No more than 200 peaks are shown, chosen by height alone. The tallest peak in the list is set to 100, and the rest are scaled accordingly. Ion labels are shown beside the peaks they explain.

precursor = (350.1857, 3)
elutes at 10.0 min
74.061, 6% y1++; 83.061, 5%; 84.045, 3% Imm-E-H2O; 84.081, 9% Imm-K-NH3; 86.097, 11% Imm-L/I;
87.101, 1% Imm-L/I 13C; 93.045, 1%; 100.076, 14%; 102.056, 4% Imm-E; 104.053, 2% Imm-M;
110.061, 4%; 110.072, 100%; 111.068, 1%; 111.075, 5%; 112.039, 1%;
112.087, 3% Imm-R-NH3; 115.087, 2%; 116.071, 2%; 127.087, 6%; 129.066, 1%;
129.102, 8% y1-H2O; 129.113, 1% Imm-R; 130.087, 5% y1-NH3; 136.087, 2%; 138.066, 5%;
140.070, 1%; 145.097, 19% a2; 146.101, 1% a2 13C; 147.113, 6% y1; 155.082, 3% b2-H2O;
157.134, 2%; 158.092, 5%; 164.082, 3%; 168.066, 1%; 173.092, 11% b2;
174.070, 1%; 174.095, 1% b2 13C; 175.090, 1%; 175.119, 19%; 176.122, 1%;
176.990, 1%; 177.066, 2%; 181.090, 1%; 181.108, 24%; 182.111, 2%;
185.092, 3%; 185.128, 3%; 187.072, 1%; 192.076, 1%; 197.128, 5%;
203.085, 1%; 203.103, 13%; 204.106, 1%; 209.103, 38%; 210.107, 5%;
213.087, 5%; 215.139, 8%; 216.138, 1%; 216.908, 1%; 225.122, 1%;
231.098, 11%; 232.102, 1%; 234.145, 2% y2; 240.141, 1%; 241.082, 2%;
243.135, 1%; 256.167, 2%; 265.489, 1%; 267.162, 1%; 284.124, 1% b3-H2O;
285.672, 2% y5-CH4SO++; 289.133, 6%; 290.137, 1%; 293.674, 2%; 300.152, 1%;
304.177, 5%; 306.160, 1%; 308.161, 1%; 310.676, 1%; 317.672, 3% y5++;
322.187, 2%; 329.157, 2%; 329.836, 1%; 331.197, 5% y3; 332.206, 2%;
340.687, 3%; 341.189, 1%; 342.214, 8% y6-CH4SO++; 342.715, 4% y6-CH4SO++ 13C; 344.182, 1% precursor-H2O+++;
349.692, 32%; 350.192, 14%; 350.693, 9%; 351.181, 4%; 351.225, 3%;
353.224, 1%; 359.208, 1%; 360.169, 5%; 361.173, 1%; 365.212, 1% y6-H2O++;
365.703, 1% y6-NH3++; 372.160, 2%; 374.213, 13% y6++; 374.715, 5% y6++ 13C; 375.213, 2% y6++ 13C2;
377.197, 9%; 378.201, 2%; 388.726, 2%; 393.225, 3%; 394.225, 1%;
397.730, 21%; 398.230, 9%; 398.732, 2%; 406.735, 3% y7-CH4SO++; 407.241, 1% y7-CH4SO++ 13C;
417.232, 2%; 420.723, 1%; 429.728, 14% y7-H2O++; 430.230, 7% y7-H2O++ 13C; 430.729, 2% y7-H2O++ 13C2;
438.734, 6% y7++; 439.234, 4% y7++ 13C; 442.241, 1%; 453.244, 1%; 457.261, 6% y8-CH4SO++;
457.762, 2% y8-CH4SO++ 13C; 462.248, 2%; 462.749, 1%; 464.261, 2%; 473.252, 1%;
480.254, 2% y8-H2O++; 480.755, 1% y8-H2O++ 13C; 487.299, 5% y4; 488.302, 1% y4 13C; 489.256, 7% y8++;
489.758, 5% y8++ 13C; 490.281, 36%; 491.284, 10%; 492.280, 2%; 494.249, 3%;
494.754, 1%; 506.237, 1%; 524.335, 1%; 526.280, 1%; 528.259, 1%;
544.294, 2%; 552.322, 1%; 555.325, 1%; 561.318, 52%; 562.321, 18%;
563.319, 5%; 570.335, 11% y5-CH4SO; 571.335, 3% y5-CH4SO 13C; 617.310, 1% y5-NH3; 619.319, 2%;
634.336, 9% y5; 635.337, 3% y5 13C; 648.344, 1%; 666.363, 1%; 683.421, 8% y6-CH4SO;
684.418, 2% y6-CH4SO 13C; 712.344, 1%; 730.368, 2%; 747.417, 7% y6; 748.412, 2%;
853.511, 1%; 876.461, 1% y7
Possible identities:
1. ATEIM[Oxidation]RPSK [99%]
PTMs: oxidation on M5; Elemental formula: C43H77N13O15S; Precursor mass error: -2.9 ppm; Share of listed intensity explained: 29%; Backbone bonds with an ion: 8 of 8; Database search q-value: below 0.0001; Protein: Isocitrate dehydrogenase [NADP] (icd, Q0RKL6); Residues: 721-729; Species: Frankia alni; Precursor neutral mass: 1047.535 Da; Order not shown by the fragments: none

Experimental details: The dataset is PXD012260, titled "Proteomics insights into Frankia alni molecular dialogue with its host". Species of origin: Frankia alni ACN14a. Sample conditions: strain: ACN14a. Digestion: trypsin. Data were collected on Q Exactive.